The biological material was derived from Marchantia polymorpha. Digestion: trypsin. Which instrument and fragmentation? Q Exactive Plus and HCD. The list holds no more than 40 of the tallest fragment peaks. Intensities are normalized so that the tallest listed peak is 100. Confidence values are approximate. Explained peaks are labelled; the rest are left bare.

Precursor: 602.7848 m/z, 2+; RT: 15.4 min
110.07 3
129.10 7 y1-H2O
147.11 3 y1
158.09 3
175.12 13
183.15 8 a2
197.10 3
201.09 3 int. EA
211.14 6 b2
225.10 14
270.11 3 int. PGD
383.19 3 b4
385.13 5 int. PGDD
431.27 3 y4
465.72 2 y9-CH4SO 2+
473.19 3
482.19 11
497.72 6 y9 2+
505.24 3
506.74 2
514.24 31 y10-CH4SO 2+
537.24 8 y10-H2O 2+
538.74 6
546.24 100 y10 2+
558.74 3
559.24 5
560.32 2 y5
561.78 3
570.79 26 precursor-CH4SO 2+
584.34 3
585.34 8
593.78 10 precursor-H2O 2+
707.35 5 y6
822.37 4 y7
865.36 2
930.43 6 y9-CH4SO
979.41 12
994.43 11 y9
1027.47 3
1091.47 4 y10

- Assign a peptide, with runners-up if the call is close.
  * LPGDDM[+15.9949]EAGRK, secure

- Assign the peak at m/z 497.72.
  m/z 497.72 is y9 2+: the last 9 residues (GDDMEAGRK), charge 2+.